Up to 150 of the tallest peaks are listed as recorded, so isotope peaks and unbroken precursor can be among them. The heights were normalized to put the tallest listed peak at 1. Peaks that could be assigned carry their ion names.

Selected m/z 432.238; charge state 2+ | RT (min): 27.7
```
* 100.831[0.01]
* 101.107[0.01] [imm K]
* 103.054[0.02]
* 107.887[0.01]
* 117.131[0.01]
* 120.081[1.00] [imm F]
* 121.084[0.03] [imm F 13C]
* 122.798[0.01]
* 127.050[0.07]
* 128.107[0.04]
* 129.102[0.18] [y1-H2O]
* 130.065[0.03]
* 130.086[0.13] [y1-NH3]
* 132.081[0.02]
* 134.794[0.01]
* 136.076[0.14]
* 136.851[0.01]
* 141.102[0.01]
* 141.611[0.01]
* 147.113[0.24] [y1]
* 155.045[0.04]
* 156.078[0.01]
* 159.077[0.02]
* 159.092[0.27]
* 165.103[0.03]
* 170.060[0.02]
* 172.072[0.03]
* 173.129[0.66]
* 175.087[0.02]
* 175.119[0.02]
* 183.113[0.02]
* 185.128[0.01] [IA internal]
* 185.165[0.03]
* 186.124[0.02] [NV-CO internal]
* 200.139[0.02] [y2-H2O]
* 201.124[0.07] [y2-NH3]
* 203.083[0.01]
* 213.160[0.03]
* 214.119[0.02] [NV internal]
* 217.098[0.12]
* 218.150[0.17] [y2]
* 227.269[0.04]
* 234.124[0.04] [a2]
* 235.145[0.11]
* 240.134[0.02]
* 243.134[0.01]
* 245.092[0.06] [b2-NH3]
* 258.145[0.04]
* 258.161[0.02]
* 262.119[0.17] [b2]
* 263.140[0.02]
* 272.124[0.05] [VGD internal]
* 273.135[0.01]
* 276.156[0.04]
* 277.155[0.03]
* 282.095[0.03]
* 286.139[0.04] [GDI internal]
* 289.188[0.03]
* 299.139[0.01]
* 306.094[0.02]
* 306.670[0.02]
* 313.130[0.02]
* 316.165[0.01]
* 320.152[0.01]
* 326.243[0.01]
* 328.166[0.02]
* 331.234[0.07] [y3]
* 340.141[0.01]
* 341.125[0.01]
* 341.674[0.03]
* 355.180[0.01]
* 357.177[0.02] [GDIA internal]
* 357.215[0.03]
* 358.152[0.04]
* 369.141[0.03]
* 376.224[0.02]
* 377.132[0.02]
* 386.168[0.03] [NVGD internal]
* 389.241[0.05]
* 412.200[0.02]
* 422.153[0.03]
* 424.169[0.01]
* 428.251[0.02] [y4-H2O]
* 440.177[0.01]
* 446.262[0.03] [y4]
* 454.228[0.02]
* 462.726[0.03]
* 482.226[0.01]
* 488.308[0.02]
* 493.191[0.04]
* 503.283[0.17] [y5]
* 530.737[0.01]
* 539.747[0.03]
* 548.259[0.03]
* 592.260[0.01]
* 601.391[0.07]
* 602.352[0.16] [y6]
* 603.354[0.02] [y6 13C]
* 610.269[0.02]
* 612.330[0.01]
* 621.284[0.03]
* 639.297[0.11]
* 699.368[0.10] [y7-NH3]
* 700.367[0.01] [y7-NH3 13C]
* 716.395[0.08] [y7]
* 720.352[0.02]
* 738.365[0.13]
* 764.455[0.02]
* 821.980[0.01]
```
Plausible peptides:
1) FNVGDIAK: secure, 99%
Mods: none
Molecular formula: C39H62N10O12
Theoretical neutral mass: 862.4549 Da
Matched intensity: 48%
Bond coverage: 7 of 7
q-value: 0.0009
Neutral mass: 862.461 Da

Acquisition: Enzyme: trypsin. The data were collected using HCD fragmentation.